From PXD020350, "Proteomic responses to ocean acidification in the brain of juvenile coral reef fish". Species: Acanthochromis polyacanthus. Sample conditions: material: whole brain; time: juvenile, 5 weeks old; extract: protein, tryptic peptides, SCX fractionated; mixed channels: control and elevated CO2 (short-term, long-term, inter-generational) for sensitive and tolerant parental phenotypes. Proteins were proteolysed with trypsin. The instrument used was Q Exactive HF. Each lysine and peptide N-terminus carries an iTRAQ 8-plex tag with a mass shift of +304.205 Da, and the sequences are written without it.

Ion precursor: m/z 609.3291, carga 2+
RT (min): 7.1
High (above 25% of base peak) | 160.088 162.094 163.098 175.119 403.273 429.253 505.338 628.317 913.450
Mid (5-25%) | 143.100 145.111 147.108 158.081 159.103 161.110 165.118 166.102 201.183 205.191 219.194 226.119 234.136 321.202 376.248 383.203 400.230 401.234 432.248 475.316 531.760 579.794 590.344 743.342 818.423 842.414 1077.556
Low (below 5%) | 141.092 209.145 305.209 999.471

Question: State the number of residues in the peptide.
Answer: Residues: 9.

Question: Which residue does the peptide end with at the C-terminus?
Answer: Residue: arginine (R).

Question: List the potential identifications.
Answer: AVDGGNPQR
How sure: almost certain

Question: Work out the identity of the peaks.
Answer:
| m/z | ion |
|---|---|
| 175.12 | y1 |
| 376.25 | b1 |
| 383.20 | y3-NH3 |
| 400.23 | y3 |
| 475.32 | b2 |
| 590.34 | b3 |
| 628.32 | y6 |
| 743.34 | y7 |
| 818.42 | b6 |
| 842.41 | y8 |

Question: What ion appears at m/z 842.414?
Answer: The signal at m/z 842.414 corresponds to y8, namely the last 8 residues (VDGGNPQR), charge 1+.

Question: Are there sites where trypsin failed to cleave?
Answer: Missed cleavages: none.